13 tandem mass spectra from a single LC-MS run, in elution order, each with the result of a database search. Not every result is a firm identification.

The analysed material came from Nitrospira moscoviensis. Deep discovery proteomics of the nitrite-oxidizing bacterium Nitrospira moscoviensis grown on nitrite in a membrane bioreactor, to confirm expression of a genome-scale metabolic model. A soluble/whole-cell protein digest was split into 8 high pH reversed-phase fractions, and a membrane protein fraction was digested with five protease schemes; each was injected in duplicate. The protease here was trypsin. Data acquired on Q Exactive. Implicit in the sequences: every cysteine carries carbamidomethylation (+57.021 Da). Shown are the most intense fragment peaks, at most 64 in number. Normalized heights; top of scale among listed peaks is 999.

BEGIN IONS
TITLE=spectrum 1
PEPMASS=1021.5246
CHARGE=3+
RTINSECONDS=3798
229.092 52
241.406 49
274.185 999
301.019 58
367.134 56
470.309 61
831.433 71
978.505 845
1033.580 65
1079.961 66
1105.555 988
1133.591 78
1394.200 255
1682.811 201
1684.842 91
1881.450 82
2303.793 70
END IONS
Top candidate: TAPVAEARPPDPAPVRPQSQSVFCIDVR as its M+2 isotope (60%)
Marked peaks:
- y2, 274.185
- y17^2, 978.505
- b11, 1105.555
- b26^2, 1394.200

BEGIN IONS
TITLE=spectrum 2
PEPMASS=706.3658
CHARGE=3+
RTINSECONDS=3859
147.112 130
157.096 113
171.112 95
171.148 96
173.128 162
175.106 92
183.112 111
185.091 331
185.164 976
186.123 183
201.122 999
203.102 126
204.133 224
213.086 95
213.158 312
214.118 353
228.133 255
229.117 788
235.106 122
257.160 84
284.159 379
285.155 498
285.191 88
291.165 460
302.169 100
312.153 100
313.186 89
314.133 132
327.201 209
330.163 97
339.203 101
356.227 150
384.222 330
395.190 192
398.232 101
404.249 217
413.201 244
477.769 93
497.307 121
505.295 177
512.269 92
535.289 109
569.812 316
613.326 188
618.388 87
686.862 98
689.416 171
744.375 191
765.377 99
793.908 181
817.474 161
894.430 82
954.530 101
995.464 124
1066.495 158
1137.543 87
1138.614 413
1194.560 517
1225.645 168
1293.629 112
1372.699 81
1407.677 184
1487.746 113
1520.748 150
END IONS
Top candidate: VETTVVDFSPSHQALTLSGK as its M+1 isotope (99%)
Marked peaks:
- y1, 147.112
- y2, 204.133
- y3, 291.165
- y4, 404.249
- y5, 505.295
- y7, 689.416
- y8, 817.474
- y9, 954.530
- y9^2, 477.769
- y11, 1138.614
- y11^2, 569.812
- y12, 1225.645
- y12^2, 613.326
- y13^2, 686.862
- y14, 1487.746
- y15^2, 793.908
- b2, 229.117
- b3, 330.163
- b7, 744.375
- y2-H2O, 186.123
- b3-H2O, 312.153
- b4-H2O, 413.201
- b5-H2O, 512.269
- a2, 201.122
- a3, 302.169
- internal SP-CO, 157.096
- internal TT-CO, 175.106
- internal SP, 185.091
- internal TT, 203.102
- internal FS, 235.106
- internal QAL, 313.186

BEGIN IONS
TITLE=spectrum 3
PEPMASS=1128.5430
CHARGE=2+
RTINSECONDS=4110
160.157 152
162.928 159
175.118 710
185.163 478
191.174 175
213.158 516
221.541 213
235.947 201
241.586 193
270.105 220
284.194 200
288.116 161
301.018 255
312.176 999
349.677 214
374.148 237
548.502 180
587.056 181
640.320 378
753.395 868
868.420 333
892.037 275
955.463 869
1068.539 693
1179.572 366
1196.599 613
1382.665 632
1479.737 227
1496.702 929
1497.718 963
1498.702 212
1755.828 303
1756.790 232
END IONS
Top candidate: LVASECVNWQLSDLQAEHR as its M+1 isotope (98%)
Marked peaks:
- y1, 175.118
- y2, 312.176
- y5, 640.320
- y6, 753.395
- y7, 868.420
- y8, 955.463
- y9, 1068.539
- y10, 1196.599
- y11, 1382.665
- y12, 1496.702
- y14, 1755.828
- b2, 213.158
- b3, 284.194
- y10-NH3, 1179.572
- a2, 185.163
- internal ASE-H2O, 270.105
- internal ASE, 288.116
- internal CVN, 374.148
- y12 iso1, 1497.718

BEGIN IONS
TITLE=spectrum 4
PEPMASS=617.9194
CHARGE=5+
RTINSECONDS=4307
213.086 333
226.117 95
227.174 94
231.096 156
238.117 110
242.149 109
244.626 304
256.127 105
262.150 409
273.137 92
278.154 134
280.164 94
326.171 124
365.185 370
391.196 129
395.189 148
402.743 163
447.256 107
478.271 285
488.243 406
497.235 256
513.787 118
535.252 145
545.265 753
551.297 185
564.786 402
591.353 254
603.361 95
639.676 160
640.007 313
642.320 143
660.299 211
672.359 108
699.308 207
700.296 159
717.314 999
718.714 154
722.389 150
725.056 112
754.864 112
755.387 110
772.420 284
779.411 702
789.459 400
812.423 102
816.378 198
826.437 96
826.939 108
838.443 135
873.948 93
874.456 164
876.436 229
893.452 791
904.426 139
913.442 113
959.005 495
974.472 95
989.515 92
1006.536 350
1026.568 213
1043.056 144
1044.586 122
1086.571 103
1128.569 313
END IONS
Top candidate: GLADWVDKKDPPLRPLDPASPVGDGPESR as its M+1 isotope (90%)
Marked peaks:
- y2, 262.150
- y3, 391.196
- y4, 488.243
- y4^2, 244.626
- y5, 545.265
- y5^2, 273.137
- y6, 660.299
- y7, 717.314
- y8, 816.378
- y9, 913.442
- b3, 242.149
- b6, 642.320
- b10, 1128.569
- b10^2, 564.786
- b17^2, 959.005
- b17^3, 639.676
- b19^2, 1043.056
- b20^2, 1086.571
- y7-H2O, 699.308
- y7-NH3, 700.296
- internal DP, 213.086
- internal PAS-H2O, 238.117
- internal PAS, 256.127
- internal PLD, 326.171
- b17^3 iso1, 640.007

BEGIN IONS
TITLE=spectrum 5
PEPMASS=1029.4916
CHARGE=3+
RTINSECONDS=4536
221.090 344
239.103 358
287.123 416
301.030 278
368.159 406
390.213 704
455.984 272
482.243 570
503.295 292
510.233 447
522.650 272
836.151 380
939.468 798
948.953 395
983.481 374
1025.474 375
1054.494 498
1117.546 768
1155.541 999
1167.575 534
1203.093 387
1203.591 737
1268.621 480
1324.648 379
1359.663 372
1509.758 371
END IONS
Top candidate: YGFANQATSIHRDDGLALTDCYIGATVR as its M+1 isotope (30%); alternatively YGFAN[Deamidated]QATSIHRDDGLALTDCYIGATVR (5%)
Marked peaks, taking the likeliest candidate:
- y5, 503.295
- y8, 939.468
- y9, 1054.494
- y10, 1155.541
- y11, 1268.621
- y14, 1509.758
- y21^2, 1167.575
- y22^2, 1203.093
- y25^2, 1359.663
- b2, 221.090
- b3, 368.159
- y22^2 iso1, 1203.591

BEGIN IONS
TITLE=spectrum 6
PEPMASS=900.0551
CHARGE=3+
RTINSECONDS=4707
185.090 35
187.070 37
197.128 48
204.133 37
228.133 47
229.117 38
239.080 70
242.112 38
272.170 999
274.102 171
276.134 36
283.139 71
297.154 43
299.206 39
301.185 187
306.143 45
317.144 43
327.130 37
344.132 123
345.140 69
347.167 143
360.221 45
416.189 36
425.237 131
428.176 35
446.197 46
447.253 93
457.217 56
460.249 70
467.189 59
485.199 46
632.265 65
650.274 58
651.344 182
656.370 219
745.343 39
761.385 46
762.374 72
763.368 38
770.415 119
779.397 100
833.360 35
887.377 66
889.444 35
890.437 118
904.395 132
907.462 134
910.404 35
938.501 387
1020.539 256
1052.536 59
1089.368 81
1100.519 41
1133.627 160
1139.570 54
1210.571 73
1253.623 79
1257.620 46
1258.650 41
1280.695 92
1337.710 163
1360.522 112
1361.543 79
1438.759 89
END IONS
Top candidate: unknown

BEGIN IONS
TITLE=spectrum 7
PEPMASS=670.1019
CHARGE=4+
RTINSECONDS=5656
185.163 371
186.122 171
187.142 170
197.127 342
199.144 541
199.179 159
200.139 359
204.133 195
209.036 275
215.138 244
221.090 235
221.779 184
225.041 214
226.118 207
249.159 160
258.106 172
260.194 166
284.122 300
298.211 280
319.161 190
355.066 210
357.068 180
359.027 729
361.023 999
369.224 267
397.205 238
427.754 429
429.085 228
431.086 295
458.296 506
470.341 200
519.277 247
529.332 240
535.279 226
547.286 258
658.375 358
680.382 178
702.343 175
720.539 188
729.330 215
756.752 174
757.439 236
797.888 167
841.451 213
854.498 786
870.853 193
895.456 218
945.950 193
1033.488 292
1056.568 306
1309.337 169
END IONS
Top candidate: AKEQAAEFASLLAAYGAEPVEAPTIK as its M+2 isotope (90%)
Marked peaks:
- y2, 260.194
- y4, 458.296
- y5, 529.332
- y6, 658.375
- y7, 757.439
- y8, 854.498
- y8^2, 427.754
- b2, 200.139
- b10, 1033.488
- y10-NH3^2, 519.277
- internal GAE, 258.106
- internal LLA, 298.211
- internal AEPV, 397.205

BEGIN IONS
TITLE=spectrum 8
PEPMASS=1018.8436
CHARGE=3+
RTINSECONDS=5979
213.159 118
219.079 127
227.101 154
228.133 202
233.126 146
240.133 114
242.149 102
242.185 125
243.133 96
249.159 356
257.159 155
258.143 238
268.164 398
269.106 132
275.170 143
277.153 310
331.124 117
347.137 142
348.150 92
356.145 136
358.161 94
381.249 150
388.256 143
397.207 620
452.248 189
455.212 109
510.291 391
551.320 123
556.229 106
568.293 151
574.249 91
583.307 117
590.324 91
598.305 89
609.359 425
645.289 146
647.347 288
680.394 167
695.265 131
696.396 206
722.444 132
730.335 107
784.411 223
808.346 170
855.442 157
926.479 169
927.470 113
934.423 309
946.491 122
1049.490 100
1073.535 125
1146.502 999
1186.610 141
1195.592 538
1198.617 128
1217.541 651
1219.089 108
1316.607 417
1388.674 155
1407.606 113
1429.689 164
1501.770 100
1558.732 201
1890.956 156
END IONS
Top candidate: SMQSDLEMLKPVEELKPEEFAAYIQK as its M+1 isotope (90%)
Marked peaks:
- y2, 275.170
- y3, 388.256
- y4, 551.320
- y10, 1195.592
- y10^2, 598.305
- y16, 1890.956
- b2, 219.079
- b3, 347.137
- y2-H2O, 257.159
- y2-NH3, 258.143
- b10-NH3, 1146.502
- internal QSD, 331.124
- internal PEE, 356.145
- internal DLE, 358.161
- internal PVEE, 455.212
- internal PVEEL, 568.293
- internal PEEFA, 574.249
- internal PEEFAA, 645.289

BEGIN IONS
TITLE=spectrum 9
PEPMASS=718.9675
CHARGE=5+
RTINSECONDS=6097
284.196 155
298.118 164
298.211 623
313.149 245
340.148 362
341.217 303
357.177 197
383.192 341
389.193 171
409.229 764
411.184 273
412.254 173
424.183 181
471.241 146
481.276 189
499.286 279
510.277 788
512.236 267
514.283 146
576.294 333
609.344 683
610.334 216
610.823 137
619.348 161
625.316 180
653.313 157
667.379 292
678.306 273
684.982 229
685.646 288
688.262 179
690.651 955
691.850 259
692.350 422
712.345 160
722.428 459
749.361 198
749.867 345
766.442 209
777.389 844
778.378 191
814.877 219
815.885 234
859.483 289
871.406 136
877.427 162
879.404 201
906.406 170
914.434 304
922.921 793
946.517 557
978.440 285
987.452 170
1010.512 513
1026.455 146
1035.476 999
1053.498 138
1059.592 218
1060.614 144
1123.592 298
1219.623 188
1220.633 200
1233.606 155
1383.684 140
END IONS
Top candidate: VLQASPAVDEIILAVPQSEMDYCLSHLVTPHR as its M+2 isotope (99%)
Marked peaks:
- y3, 409.229
- y4, 510.277
- y5, 609.344
- y6, 722.428
- y7, 859.483
- y8, 946.517
- y9, 1059.592
- y10, 1219.623
- y11^2, 691.850
- y12^2, 749.361
- y13^2, 814.877
- y14^2, 879.404
- y15^2, 922.921
- y17^2, 1035.476
- y17^3, 690.651
- y21^2, 1233.606
- b3, 341.217
- b4, 412.254
- b5, 499.286
- b7, 667.379
- b8, 766.442
- b10, 1010.512
- b11, 1123.592
- y16-NH3^2, 978.440
- b5-H2O, 481.276
- internal LAV, 284.196
- internal ILA, 298.211
- internal PQS, 313.149
- internal PAVD, 383.192
- internal DEII, 471.241
- internal PAVDE, 512.236
- internal PAVDEI, 625.316
- internal PQSEMD, 688.262
- y11^2 iso1, 692.350
- y12^2 iso1, 749.867
- y10 iso1, 1220.633

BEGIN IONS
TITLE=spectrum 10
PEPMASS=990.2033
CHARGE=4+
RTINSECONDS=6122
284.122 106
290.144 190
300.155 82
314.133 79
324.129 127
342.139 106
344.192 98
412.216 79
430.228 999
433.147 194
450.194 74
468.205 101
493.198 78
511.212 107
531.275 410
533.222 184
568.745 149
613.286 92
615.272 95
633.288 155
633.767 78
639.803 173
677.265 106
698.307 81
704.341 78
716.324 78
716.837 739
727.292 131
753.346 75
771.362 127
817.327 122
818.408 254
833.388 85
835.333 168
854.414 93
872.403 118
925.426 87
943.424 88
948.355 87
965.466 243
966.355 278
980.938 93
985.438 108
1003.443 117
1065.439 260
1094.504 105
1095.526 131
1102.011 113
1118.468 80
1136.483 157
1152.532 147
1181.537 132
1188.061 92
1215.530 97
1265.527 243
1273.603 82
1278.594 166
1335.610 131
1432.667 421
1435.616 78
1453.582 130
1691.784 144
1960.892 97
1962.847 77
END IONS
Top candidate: TGGGCPFSAMVAEM[Oxidation]GLATGGKPGN[Deamidated]GTTPGPSEFTWTPDAK as its M+1 isotope (90%)
Marked peaks:
- y4, 430.228
- y5, 531.275
- y7, 818.408
- y8, 965.466
- y9, 1094.504
- y10, 1181.537
- y11, 1278.594
- y11^2, 639.803
- y12, 1335.610
- y13, 1432.667
- y13^2, 716.837
- y16, 1691.784
- y19, 1960.892
- y19^2, 980.938
- y22^2, 1102.011
- y23^2, 1152.532
- y24^2, 1188.061
- b5, 433.147
- b7, 677.265
- b9, 835.333
- b11, 1065.439
- b12, 1136.483
- b13, 1265.527
- y4-H2O, 412.216
- b9-H2O, 817.327
- b10-H2O, 948.355
- b12-H2O, 1118.468
- precursor-H2O^4, 985.438
- internal PDA, 284.122
- internal VAE, 300.155
- internal PSE, 314.133
- internal TGGK, 344.192
- internal PGPSE, 468.205
- internal PGPSEF, 615.272

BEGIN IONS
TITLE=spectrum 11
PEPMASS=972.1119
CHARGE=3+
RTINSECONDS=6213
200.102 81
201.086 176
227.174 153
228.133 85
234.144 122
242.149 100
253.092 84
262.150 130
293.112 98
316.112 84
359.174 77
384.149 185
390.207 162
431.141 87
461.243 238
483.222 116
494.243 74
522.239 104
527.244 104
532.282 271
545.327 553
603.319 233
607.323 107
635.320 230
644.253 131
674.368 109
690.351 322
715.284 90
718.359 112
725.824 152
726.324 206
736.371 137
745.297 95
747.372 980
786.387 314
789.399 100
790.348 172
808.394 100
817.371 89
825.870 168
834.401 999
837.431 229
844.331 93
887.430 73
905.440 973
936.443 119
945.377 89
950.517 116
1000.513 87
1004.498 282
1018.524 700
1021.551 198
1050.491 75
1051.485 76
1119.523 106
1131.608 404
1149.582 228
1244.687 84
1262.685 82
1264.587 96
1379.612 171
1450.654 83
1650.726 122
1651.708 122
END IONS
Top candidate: DGSYSFYFSDPDGN[Deamidated]VIQALYEPTISK (70%); alternatively DGSYSFYFSDPDGNVIQALYEPTISK as its M+1 isotope (20%)
Deamidation and a 13C precursor both add about 1 Da.
Marked peaks, taking the likeliest candidate:
- y2, 234.144
- y5, 545.327
- y6, 674.368
- y7, 837.431
- y8, 950.517
- y9, 1021.551
- y11, 1262.685
- y10-H2O, 1131.608
- y11-H2O, 1244.687

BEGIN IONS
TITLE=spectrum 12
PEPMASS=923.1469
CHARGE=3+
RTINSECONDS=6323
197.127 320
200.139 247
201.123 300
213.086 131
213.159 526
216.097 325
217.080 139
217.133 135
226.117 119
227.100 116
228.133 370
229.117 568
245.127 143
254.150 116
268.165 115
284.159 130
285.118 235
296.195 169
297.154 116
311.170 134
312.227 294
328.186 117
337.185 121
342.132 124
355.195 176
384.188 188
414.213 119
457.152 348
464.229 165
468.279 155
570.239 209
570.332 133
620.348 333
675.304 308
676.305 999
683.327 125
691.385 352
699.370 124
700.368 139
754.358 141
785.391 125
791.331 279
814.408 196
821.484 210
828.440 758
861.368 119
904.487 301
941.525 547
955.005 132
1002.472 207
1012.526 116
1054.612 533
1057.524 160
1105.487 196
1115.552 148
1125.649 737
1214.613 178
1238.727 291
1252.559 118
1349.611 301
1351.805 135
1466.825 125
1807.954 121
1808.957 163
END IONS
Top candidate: VESQSVLDTPDEDLLALLHAAFQVR as its M+1 isotope (98%)
Marked peaks:
- y5, 620.348
- y6, 691.385
- y7, 828.440
- y8, 941.525
- y9, 1054.612
- y10, 1125.649
- y11, 1238.727
- y12, 1351.805
- y13, 1466.825
- y16, 1807.954
- y16^2, 904.487
- y17^2, 955.005
- y18^2, 1012.526
- b2, 229.117
- a2, 201.123
- internal VLD, 328.186
- internal PDED, 457.152
- internal PDEDL, 570.239
- y16 iso1, 1808.957

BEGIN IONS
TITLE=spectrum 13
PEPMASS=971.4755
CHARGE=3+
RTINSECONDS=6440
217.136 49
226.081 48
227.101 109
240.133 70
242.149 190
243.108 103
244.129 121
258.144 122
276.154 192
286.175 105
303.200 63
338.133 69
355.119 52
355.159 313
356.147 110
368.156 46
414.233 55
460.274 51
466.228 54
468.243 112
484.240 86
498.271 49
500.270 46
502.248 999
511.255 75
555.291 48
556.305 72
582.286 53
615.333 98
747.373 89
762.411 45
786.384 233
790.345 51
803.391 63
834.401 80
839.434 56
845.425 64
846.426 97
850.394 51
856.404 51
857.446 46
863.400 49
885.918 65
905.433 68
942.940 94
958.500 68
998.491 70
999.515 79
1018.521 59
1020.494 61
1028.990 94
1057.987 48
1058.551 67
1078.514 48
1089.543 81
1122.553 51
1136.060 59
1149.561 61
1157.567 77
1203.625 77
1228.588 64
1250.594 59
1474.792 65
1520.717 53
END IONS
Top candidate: TALQNAASVAALMLTTEVMITEIPEEK plus a calcium ion in place of two protons (+37.947 Da), site not determined (40%)
Marked peaks:
- y2, 276.154
- y4, 502.248
- y5, 615.333
- y7, 845.425
- y8, 958.500
- y9, 1089.543
- y18^2, 1028.990
- y21^2, 1157.567
- b3, 286.175
- b4, 414.233
- y2-H2O, 258.144
- y4-H2O, 484.240
- b6-NH3, 582.286
- internal VAA, 242.149